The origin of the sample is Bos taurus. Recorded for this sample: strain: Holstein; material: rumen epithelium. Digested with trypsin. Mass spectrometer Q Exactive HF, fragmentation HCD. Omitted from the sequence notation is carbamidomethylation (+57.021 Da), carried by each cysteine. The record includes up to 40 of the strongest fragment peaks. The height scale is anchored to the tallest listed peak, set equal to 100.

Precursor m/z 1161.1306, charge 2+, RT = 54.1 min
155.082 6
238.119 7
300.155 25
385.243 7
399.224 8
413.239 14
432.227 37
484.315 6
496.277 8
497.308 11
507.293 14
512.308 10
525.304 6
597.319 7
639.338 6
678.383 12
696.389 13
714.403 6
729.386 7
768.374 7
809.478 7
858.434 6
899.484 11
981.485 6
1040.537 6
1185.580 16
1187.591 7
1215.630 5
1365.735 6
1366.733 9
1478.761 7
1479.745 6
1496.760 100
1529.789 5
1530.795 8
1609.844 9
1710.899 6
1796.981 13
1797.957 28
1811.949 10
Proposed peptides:
1. GPTVGLPGISVQGLEGSLQVPGMK (prob. 0.60)
Peak annotations: b2 at 155.08 | b3-18 at 238.12 | y4 at 432.23 | a6 at 497.31 | b6-18 at 507.29 | b6 at 525.30 | y12 at 1215.63 | y15 at 1529.79 | y15+i at 1530.80 | y18 at 1796.98